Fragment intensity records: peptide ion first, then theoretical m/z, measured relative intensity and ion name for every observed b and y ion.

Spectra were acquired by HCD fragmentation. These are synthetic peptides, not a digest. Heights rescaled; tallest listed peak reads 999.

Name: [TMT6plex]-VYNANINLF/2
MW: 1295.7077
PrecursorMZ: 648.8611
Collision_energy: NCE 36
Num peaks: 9
166.086 100 y1
279.170 70 y2
329.239 140 b1
492.302 110 b2
606.345 430 b3
677.382 390 b4
791.425 999 b5
904.509 160 b6
1018.552 210 b7

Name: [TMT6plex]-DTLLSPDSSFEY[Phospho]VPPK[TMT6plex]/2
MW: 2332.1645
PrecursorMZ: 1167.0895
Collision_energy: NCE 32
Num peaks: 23
345.197 90 b1
376.276 280 y1
446.245 70 b2
473.328 150 y2
559.329 150 b3
570.381 999 y3
669.450 60 y4
672.413 240 b4
759.445 250 b5
912.479 20 y5
971.525 120 b7
1041.522 20 y6
1058.557 30 b8
1145.589 40 b9
1188.590 10 y7
1275.622 10 y8
1292.657 10 b10
1362.654 30 y9
1421.700 30 b11
1574.734 30 y11
1661.766 10 y12
1664.729 40 b12
1763.798 60 b13

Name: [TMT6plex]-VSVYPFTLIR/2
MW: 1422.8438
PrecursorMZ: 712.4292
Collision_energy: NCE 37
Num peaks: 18
175.119 619 y1
288.203 60 y2
329.239 450 b1
401.287 50 y3
416.271 350 b2
502.335 40 y4
515.339 420 b3
649.403 30 y5
678.402 999 b4
746.456 310 y6
775.455 20 b5
909.519 250 y7
922.524 170 b6
1008.588 130 y8
1023.571 230 b7
1095.620 759 y9
1136.655 120 b8
1249.739 110 b9

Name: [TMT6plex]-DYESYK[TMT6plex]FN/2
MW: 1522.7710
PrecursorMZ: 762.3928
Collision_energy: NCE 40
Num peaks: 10
345.197 999 b1
508.260 270 b2
622.832 130 b6^2
637.303 480 b3
637.387 70 y3
724.335 420 b4
800.450 50 y4
887.398 120 b5
1016.525 30 y6
1179.588 40 y7

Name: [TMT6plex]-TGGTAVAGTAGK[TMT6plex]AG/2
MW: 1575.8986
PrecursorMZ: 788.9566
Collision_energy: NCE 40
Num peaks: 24
331.218 350 b1
388.239 190 b2
445.261 240 b3
504.334 180 y3
546.308 539 b4
561.356 420 y4
617.346 999 b5
632.393 270 y5
715.922 260 b12^2
716.414 809 b6
733.441 150 y6
751.441 80 b13^2
787.451 380 b7
790.462 470 y7
844.473 180 b8
861.499 519 y8
945.520 160 b9
960.568 150 y9
1016.557 80 b10
1031.605 100 y10
1073.579 70 b11
1132.652 40 y11
1189.674 30 y12
1246.695 140 y13

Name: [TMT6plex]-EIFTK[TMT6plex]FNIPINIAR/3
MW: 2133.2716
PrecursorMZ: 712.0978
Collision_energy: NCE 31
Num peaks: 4
175.119 333 y1
669.895 666 b7^2
683.420 666 y6
726.437 999 b8^2

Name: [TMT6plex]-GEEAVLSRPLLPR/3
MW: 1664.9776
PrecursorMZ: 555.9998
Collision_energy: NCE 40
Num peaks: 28
175.119 370 y1
272.172 260 y2
287.192 40 b1
298.200 80 y5^2
385.256 100 y3
416.234 160 b2
419.767 40 y7^2
476.309 40 y8^2
498.340 110 y4
525.843 20 y9^2
536.303 240 b8^2
545.277 500 b3
561.361 200 y10^2
584.830 30 b9^2
595.393 889 y5
616.314 999 b4
625.883 140 y11^2
641.372 300 b10^2
690.404 50 y12^2
697.914 200 b11^2
715.382 689 b5
746.440 190 b12^2
828.466 160 b6
838.526 30 y7
915.498 80 b7
951.610 40 y8
1050.678 10 y9
1281.736 10 b10

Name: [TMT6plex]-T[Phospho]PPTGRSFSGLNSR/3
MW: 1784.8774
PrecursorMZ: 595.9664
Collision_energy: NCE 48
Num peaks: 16
175.119 999 y1
262.151 210 y2
376.194 140 y3
411.184 240 b1
489.278 80 y4
503.750 40 b7^2
512.270 30 y9^2
540.781 70 y10^2
546.299 270 y5
591.305 70 y11^2
633.331 410 y6
639.831 190 y12^2
688.357 250 y13^2
780.400 170 y7
867.432 260 y8
1006.492 50 b7

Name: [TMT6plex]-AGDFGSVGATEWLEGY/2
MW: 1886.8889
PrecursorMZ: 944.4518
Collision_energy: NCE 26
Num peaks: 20
182.081 260 y1
239.103 140 y2
301.207 30 b1
368.145 200 y3
473.256 130 b3
481.229 210 y4
620.324 70 b4
667.309 130 y5
677.346 80 b5
764.378 240 b6
796.351 30 y6
863.446 539 b7
897.399 30 y7
920.468 160 b8
991.505 410 b9
1025.457 20 y9
1092.552 240 b10
1221.595 999 b11
1407.674 240 b12
1520.758 140 b13

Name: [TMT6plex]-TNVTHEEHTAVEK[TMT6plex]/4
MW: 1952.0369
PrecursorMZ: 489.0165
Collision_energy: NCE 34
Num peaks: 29
302.697 40 y3^2
331.218 20 b1
376.276 519 y1
391.722 70 b5^2
393.198 320 b8^3
426.881 390 b9^3
436.896 30 y9^3
445.261 330 b2
450.560 120 b10^3
456.243 120 b6^2
457.269 20 y6^2
483.583 30 b11^3
505.318 999 y2
520.764 290 b7^2
526.597 10 b12^3
544.329 250 b3
589.294 380 b8^2
604.387 589 y3
639.817 80 b9^2
645.377 130 b4
654.841 100 y9^2
675.336 60 b10^2
675.424 170 y4
776.472 50 y5
782.436 30 b5
911.478 30 b6
913.530 10 y6
1040.521 60 b7
1042.573 10 y7

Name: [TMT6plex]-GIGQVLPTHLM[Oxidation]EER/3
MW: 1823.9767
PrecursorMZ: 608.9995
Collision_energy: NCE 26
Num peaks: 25
175.119 70 y1
304.162 140 y2
400.276 30 b2
415.695 130 y6^2
433.204 20 y3
457.297 30 b3
466.219 30 y7^2
514.745 689 y8^2
566.837 80 b9^2
571.287 120 y9^2
580.240 70 y4
585.356 639 b4
620.821 10 y10^2
623.379 60 b10^2
684.424 999 b5
693.324 110 y5
696.897 30 b11^2
761.418 120 b12^2
797.508 509 b6
825.940 70 b13^2
830.383 90 y6
931.430 90 y7
995.609 60 b8
1028.483 809 y8
1141.567 30 y9

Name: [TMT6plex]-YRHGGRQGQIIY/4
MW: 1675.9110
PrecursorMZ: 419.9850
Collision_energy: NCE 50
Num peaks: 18
182.081 999 y1
229.469 10 b3^3
248.477 10 b4^3
275.171 200 b2^2
295.165 10 y2
319.517 170 b6^3
343.700 60 b3^2
362.204 50 b7^3
372.211 180 b4^2
381.211 180 b8^3
393.234 220 b1
400.722 170 b5^2
423.897 60 b9^3
478.772 320 b6^2
549.335 120 b2
571.312 360 b8^2
635.342 30 b9^2
800.436 60 b5

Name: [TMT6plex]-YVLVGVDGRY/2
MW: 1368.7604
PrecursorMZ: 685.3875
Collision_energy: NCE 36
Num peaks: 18
182.081 40 y1
338.182 20 y2
393.234 450 b1
395.204 999 y3
492.302 450 b2
510.231 50 y4
594.851 100 b9^2
605.386 599 b3
609.299 20 y5
666.321 170 y6
704.454 330 b4
761.476 360 b5
765.389 150 y7
860.544 110 b6
878.473 210 y8
975.571 410 b7
977.541 290 y9
1032.593 50 b8

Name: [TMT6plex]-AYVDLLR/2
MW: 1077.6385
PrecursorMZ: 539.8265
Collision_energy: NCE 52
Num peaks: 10
175.119 999 y1
288.203 90 y2
301.207 559 b1
401.287 310 y3
464.271 460 b2
516.314 20 y4
563.339 140 b3
678.366 519 b4
778.446 10 y6
791.450 10 b5